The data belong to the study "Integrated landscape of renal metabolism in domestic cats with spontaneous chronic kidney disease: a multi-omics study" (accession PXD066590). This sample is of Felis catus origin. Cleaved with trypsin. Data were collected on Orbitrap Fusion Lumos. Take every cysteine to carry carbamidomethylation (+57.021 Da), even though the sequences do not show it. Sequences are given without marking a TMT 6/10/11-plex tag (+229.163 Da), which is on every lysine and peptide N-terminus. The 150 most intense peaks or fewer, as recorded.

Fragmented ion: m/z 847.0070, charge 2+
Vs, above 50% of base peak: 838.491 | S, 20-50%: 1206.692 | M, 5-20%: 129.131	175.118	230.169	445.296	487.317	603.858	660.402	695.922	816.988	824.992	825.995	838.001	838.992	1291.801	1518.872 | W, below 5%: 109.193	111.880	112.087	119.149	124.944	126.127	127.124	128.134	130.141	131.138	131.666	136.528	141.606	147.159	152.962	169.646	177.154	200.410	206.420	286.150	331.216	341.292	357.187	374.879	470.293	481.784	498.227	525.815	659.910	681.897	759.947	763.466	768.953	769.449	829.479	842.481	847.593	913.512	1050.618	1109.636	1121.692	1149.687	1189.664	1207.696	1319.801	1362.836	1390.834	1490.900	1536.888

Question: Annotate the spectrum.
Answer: 175.118: y1+ +R, 842.481: y9+, 913.512: y10+ +A, 1109.636: y12+ +PV, 681.897: y14++ +RP, 331.216: b1+ +T, 487.317: b2+ +R, 1050.618: b9+, 525.815: b9++, 1149.687: b10+ +V, 1206.692: b11+ +G, 603.858: b11++, 1319.801: b12+ +L, 660.402: b12++, 1390.834: b13+ +A, 695.922: b13++, 1518.872: b14+ +Q, 759.947: b14++, 286.150: y2-NH3+, 357.187: y3-NH3+, 1189.664: y13-NH3+, 470.293: b2-NH3+, 763.466: b5-NH3+, 481.784: b8-NH3++, 1121.692: a10+, 1291.801: a12+, 1362.836: a13+, 1490.900: a14+, 838.001: prec-H2O++, 838.491: prec-NH3++, 112.087: imm R-NH3, 230.169: cleaved tag, 126.127: tag reporter, 127.124: tag reporter, 128.134: tag reporter, 129.131: tag reporter, 130.141: tag reporter, 131.138: tag reporter, 838.992: prec-NH3++ 13C, 1207.696: b11+ 13C

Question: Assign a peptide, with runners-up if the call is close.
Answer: TRPPVAAGAVGLAQR, high

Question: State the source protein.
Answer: Medium-chain specific acyl-CoA dehydrogenase, mitochondrial (ALDH1A3, A0ABI7Y1A1), residues 340 to 354.

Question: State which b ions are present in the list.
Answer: b1, b2, b9, b10, b11, b12, b13 and b14.

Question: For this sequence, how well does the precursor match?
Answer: Expected m/z 847.0072; deviation -0.2 ppm.